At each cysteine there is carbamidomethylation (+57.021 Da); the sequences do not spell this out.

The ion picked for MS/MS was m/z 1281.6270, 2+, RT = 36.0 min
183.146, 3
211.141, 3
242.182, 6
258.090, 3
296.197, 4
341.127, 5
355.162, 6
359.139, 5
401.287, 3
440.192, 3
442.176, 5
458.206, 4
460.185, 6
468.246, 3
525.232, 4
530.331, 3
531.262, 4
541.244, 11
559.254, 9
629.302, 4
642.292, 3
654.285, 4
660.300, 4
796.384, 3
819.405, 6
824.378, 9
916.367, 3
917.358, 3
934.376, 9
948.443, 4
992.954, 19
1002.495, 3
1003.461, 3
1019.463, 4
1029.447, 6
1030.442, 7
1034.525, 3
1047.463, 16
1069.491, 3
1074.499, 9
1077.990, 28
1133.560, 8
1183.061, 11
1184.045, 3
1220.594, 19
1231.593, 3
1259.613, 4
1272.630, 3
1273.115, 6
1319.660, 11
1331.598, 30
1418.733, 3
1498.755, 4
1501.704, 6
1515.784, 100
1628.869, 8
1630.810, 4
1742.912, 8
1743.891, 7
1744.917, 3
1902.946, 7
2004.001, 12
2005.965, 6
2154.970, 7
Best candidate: TPCTVTCNIPVVSGKECEEIIR
Estimated probability: 99%
Modified residues: only the fixed ones; Cleavages seen: 15 of 21; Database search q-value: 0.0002; Observed mass: 2561.239 Da
Peak identities: 1515.784 is y13 | 1220.594 is y10 | 1047.463 is b9 | 2004.001 is y17 | 541.244 is b5-H2O | 1319.660 is y11 | 934.376 is b8 | 559.254 is b5 | 1133.560 is y9 | 1628.869 is y14 | 1742.912 is y15 | 1902.946 is y16 | 1030.442 is b9-NH3 | 460.185 is b4 | 1029.447 is b9-H2O | 819.405 is y6 | 1273.115 is p-NH3^2 | 442.176 is b4-H2O | 359.139 is b3 | 341.127 is b3-H2O | 948.443 is y7 | 531.262 is a5 | 1498.755 is y13-NH3 | 296.197 is internal PVV | 458.206 is internal PCTV | 660.300 is b6 | 1019.463 is a9 | 401.287 is y3 | 530.331 is y4 | 1272.630 is p-H2O^2 | 258.090 is internal PC | 1002.495 is y17^2 | 642.292 is b6-H2O | 1418.733 is y12 | 916.367 is b8-H2O | 917.358 is b8-NH3

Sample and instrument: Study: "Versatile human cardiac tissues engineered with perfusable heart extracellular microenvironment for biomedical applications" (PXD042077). Organism(s): Sus scrofa domesticus. Porcine hearts decellularized and processed to ECM hydrogel; bottom-up proteomics digestion; LC-MS/MS on Q Exactive HF. Recorded for this sample: material: decellularized heart extracellular matrix hydrogel. enzyme=trypsin. Mass spectrometer: Q Exactive HF. Fragmentation method: HCD.